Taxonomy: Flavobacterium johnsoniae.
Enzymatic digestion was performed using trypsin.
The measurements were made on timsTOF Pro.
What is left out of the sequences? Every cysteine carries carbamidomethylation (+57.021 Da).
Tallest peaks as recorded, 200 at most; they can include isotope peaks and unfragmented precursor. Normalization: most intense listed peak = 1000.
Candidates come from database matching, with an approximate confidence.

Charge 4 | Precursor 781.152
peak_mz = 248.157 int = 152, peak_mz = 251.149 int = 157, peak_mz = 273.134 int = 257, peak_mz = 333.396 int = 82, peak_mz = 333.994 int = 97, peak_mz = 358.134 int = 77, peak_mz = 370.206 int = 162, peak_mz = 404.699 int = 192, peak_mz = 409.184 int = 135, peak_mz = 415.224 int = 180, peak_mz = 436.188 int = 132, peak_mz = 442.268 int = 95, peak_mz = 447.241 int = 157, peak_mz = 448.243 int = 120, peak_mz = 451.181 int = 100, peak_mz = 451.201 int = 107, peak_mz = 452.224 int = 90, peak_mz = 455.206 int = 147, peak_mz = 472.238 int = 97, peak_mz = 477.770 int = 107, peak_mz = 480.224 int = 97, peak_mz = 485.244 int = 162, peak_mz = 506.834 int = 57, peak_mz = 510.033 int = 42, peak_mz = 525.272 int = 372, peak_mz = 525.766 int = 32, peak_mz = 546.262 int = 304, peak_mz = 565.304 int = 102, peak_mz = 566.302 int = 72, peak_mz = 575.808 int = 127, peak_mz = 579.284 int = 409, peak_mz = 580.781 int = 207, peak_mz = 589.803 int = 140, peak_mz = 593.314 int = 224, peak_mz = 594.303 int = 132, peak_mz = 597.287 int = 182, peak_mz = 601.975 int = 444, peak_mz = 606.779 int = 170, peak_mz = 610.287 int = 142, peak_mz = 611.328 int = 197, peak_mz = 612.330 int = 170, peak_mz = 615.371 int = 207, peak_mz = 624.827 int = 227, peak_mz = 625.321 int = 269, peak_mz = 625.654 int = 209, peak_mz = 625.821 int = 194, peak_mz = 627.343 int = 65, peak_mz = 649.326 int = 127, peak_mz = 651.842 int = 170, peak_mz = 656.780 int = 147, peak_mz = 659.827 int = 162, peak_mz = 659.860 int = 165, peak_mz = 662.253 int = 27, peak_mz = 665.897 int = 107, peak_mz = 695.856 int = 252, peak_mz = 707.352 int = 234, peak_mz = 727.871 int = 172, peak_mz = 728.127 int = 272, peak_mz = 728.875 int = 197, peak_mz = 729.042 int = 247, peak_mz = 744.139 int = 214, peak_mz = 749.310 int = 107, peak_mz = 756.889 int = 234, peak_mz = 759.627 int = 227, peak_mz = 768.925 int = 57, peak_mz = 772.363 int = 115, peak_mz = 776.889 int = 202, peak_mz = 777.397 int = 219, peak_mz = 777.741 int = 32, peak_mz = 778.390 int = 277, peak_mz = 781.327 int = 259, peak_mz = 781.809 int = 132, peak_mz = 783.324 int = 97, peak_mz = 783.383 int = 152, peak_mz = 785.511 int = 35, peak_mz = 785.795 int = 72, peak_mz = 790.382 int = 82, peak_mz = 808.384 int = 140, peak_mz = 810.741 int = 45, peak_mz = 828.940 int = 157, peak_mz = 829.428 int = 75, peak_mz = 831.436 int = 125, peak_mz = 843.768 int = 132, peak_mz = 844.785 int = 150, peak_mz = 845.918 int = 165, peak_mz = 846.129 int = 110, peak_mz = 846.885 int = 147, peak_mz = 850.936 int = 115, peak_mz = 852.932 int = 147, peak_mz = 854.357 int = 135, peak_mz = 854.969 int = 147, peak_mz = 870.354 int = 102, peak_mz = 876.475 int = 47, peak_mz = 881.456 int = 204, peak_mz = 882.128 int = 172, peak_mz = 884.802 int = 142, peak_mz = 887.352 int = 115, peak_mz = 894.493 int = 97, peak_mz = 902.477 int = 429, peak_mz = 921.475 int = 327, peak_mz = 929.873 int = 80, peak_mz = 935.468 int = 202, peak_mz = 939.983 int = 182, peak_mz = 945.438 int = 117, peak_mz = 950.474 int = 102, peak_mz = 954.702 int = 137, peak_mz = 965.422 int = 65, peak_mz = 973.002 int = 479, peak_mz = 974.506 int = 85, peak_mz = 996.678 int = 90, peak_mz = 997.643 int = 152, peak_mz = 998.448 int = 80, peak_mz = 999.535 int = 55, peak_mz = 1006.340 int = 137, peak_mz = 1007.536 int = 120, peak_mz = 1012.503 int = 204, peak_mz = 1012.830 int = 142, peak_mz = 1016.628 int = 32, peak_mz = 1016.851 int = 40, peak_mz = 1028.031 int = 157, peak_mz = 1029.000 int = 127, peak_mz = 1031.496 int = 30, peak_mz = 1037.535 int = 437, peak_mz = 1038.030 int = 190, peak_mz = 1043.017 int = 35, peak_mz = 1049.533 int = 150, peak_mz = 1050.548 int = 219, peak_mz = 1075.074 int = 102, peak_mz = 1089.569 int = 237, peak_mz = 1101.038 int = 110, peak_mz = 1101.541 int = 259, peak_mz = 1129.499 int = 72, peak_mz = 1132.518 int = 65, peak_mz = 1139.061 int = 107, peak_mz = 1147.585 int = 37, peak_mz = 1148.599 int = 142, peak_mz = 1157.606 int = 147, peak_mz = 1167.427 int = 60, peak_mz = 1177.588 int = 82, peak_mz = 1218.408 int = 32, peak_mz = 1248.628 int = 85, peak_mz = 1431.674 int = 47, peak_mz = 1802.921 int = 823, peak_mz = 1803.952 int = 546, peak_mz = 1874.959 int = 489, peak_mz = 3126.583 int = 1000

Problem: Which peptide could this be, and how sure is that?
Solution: VNEHLNTLQQAAIKNENLFDHLMEATK
Probability correct: 0.99

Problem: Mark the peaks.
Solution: 248.157 [y2], 579.284 [y5], 829.428 [y7], 546.262 [y9++], 659.827 [y11++], 1802.921 [y15], 625.321 [y16+++], 973.002 [y17++], 1101.038 [y19++], 1157.606 [y20++], 843.768 [y22+++], 881.456 [y23+++], 727.871 [y25++++], 480.224 [b4], 593.314 [b5], 707.352 [b6], 808.384 [b7], 404.699 [b7++], 921.475 [b8], 1049.533 [b9], 525.272 [b9++], 1177.588 [b10], 1248.628 [b11], 624.827 [b11++], 1803.952 [b16], 902.477 [b16++], 601.975 [b16+++], 1089.569 [b19++], 810.741 [b21+++], 594.303 [y10-NH3++], 772.363 [y13-H2O++], 1028.031 [y18-H2O++], 1148.599 [y20-H2O++], 790.382 [b7-H2O], 580.781 [b10-NH3++], 828.940 [b15-H2O++], 950.474 [b17-H2O++], 1007.536 [b18-NH3++], 452.224 [a4], 776.889 [p-NH3++++], 251.149 [internal HL], 358.134 [internal NEN], 370.206 [internal LQQ], 442.268 [internal LNTL], 625.654 [y16+++ isotope], 728.127 [y25++++ isotope], 1101.541 [y19++ isotope]